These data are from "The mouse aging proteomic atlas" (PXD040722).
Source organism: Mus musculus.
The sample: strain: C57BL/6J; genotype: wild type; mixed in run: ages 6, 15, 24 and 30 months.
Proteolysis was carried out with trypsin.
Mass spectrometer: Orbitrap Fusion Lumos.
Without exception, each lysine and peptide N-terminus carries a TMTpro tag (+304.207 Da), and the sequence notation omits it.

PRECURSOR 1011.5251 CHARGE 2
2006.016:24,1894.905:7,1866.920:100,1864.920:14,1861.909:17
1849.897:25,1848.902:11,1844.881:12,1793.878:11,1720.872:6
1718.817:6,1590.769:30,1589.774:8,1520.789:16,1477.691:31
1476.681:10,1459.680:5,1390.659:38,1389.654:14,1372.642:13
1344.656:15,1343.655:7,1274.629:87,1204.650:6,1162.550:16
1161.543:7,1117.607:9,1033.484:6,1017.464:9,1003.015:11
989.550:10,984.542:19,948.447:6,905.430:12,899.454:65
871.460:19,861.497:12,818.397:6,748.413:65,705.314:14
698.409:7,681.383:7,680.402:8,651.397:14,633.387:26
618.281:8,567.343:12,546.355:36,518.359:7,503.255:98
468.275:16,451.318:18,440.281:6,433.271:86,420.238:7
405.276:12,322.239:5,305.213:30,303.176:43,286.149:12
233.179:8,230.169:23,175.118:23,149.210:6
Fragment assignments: y1 at 175.12, y2-NH3 at 286.15, y2 at 303.18, whole tag at 305.21, a1 at 405.28, b1 at 433.27, y4 at 503.26, a2 at 518.36, b2 at 546.36, y5 at 618.28, b3 at 633.39, y6 at 705.31, b4 at 748.41, y7 at 818.40, b5 at 861.50, y8 at 905.43, b6 at 989.55, precursor-NH3++ at 1003.02, y9 at 1033.48, b7 at 1117.61, y10 at 1161.54, b8 at 1204.65, y11 at 1274.63, y12 at 1389.65, y13 at 1476.68, y14 at 1589.77
Best hit: QISN(deam)LQQSISDAEQR (prob. 0.99)
Modifications: deamidation on N4; Chemical formula: C77[13C]7H141N23[15N]2O32; Monoisotopic mass: 2021.0350 Da; Precursor mass error: +0.3 ppm; Explained intensity: 50%; Bonds covered: 13 of 14; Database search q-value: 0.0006; Source protein: Keratin, type II cytoskeletal 1 (KRT1, P04264); Location: 418-432; Taxon: Homo sapiens